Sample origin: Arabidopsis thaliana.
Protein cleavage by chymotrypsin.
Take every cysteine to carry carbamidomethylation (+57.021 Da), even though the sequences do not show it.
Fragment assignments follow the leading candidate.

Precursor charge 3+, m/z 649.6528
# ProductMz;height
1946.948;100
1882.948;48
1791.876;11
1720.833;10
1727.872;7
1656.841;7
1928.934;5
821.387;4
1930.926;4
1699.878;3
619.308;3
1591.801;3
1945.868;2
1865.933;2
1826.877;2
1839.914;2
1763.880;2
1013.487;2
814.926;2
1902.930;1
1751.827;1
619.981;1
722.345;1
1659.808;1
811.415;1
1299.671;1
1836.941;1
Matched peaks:
- 619.31: y11-H2O++
- 722.35: y13++
- 811.42: y7
- 821.39: b7
- 1013.49: y9
- 1591.80: b14
- 1656.84: b15-CH4SO
- 1720.83: b15
- 1727.87: b16-CH4SO
- 1763.88: a16
- 1791.88: b16
- 1946.95: precursor
Proposed sequence: IM(ox)RSTSEIAMDRLAEAH
Posterior probability: 90%
Formula: C79H135N25O28S2
Error: +0.8 ppm
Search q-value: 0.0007
Measured neutral mass: 1945.937 Da
Specificity: one end was not made by the enzyme
Order not shown by the fragments: I1-S4, T5-E7, A9-M10, D11-A14